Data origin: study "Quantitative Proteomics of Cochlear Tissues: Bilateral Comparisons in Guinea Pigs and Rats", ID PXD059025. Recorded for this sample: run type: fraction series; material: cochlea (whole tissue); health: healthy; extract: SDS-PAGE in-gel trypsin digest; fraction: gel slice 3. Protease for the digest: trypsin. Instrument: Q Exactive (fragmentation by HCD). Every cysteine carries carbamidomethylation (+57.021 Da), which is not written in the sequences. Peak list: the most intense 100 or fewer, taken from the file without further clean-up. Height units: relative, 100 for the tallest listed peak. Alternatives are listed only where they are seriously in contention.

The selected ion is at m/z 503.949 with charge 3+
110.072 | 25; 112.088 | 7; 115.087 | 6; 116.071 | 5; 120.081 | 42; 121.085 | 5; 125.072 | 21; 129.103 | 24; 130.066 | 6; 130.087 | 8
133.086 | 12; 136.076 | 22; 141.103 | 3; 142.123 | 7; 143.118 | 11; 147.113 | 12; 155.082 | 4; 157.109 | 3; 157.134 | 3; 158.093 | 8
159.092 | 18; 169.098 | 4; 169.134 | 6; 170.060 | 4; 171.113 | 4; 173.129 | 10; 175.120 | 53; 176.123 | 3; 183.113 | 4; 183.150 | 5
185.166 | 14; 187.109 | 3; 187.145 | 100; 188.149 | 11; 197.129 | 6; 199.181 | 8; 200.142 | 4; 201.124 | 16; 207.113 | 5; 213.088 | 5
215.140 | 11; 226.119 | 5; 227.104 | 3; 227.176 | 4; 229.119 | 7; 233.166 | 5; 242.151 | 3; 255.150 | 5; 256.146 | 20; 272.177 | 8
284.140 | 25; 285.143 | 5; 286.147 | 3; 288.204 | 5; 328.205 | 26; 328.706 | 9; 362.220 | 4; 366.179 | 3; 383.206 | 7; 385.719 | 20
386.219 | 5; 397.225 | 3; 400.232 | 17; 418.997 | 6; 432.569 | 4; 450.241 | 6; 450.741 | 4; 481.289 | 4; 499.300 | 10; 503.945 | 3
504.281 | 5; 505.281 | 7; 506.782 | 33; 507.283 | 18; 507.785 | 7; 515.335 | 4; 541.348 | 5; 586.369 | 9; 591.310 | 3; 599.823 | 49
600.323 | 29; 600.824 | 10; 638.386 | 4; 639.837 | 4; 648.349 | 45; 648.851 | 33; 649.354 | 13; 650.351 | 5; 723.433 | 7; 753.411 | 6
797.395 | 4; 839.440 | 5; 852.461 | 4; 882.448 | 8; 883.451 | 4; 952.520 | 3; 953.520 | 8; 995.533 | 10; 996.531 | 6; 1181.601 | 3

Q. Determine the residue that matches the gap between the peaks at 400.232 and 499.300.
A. Here the gap is 99.068, a match for valine (V) with its residue mass of 99.068.

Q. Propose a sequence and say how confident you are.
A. TIPWLEDRVPQR
Confidence: firm, 99%
Runners-up: none found

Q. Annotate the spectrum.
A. imm(R-NH3) at 112.088; y1-H2O at 157.109; y1-NH3 at 158.093; imm(W) at 159.092; y1 at 175.120; y1+i at 176.123; a2 at 187.145; a2+i at 188.149; b2-H2O at 197.129; b2 at 215.140; internal PQ at 226.119; internal PW-CO at 256.146; internal PW at 284.140; internal PW+i at 285.143; y5²⁺ at 328.205; y5²⁺+i at 328.706; y3-NH3 at 383.206; y6²⁺ at 385.719; y6²⁺+i at 386.219; internal IPW at 397.225; y3 at 400.232; y10³⁺ at 432.569; y7²⁺ at 450.241; y7²⁺+i at 450.741; y4-H2O at 481.289; y4 at 499.300; precursor³⁺ at 503.945; precursor³⁺+i at 504.281; y8²⁺ at 506.782; y8²⁺+i at 507.283; y8²⁺+2i at 507.785; y9-NH3²⁺ at 591.310; y9²⁺ at 599.823; y9²⁺+i at 600.323; y9²⁺+2i at 600.824; y10-NH3²⁺ at 639.837; y10²⁺ at 648.349; y10²⁺+i at 648.851; y10²⁺+2i at 649.354; y6-NH3 at 753.411; internal PWLEDR at 797.395; y7-NH3 at 882.448; y7-NH3+i at 883.451; y8-NH3 at 995.533; y8-NH3+i at 996.531